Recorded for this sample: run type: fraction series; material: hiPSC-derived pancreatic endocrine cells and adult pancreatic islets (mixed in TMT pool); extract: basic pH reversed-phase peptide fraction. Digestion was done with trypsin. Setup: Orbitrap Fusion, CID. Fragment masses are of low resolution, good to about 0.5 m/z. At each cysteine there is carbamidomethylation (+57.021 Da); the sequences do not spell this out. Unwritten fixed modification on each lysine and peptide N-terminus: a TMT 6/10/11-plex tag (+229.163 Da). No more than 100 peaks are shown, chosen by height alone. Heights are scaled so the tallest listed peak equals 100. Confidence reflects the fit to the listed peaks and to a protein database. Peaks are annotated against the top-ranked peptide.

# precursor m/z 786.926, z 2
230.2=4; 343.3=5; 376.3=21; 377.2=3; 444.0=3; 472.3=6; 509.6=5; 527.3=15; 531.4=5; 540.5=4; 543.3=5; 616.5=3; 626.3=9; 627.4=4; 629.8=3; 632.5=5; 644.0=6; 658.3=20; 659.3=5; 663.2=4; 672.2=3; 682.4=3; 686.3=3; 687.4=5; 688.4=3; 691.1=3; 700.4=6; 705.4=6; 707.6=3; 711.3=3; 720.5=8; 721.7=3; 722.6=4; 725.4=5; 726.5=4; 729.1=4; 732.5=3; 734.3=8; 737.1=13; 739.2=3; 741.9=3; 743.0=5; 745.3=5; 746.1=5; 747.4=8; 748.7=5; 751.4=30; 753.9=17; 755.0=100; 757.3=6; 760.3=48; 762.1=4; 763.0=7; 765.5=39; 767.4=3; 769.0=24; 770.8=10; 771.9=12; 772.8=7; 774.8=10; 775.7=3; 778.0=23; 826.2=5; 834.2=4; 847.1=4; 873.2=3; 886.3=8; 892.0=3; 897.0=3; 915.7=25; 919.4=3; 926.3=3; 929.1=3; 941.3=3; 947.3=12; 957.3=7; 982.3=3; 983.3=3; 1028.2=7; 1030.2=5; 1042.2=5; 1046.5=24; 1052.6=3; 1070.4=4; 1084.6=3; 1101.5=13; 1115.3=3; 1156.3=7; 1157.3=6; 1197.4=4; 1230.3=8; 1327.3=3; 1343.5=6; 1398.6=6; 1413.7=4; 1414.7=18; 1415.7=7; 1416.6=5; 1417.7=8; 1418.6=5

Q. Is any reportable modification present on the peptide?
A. Nope.

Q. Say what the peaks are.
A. y6 = 687.4, y10 = 1101.5, b1 +L = 343.3, b2 +E = 472.3, b3 +A = 543.3, b4 +D = 658.3, b6 +EV = 886.3, b11 = 1398.6, y4-H2O = 527.3, parent-H2O^2 = 778.0, b4 isotope = 659.3

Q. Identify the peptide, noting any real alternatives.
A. LEADEVAAQLER 0.99